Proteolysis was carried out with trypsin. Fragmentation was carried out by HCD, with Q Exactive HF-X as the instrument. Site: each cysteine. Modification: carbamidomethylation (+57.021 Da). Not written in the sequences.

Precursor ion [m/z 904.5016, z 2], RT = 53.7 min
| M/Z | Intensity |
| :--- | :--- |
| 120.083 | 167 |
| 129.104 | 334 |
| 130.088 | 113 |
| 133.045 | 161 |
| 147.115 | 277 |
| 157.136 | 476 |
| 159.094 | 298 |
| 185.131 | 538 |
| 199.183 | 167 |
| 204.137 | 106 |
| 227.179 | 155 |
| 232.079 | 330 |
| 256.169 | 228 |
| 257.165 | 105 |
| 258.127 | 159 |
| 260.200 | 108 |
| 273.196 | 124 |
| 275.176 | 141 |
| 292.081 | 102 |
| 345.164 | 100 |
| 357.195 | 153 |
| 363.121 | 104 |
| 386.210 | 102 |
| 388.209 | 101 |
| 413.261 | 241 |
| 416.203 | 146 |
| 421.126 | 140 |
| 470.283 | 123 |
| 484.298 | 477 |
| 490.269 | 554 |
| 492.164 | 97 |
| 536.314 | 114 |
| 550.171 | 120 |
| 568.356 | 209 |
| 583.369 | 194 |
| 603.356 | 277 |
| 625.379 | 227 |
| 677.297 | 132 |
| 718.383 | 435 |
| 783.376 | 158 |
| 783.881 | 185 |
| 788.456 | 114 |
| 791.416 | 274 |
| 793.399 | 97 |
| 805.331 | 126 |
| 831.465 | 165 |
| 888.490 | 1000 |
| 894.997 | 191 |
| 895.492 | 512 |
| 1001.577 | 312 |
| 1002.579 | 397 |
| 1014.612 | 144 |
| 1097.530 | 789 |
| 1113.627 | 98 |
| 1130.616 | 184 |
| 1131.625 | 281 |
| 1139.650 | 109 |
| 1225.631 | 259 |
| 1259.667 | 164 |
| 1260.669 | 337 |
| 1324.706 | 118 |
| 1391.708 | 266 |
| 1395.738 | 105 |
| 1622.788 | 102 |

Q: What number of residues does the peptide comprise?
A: 15 residues.

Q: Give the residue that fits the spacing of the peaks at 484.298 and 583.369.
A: Observed 99.071, residue mass 99.068, matched to valine (V).

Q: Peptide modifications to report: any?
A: No modification to report.

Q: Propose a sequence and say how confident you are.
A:
1. LIWAVKPGYEDEFIK	99%

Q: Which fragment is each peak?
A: 120.083 -> imm. F; 129.104 -> y_1-H2O; 130.088 -> y_1-NH3; 147.115 -> y_1; 159.094 -> imm. W; 199.183 -> a_2; 227.179 -> b_2; 260.200 -> y_2; 357.195 -> internal WAV; 413.261 -> b_3; 470.283 -> internal IWAV; 484.298 -> b_4; 536.314 -> y_4; 583.369 -> b_5; 791.416 -> y_13++; 895.492 -> precursor-H2O++; 1097.530 -> y_9; 1139.650 -> b_10-H2O; 1225.631 -> y_10; 1324.706 -> y_11; 1395.738 -> y_12
Likely also present: AIACMEEIGIDISQQK (2+, m/z 903.45): 185.131 -> b_2; 256.169 -> b_3; 275.176 -> y_2; 416.203 -> b_4; 490.269 -> y_4; 603.356 -> y_5; 718.383 -> y_6; 805.331 -> b_7; 831.465 -> y_7; 888.490 -> y_8; 1001.577 -> y_9; 1130.616 -> y_10; 1259.667 -> y_11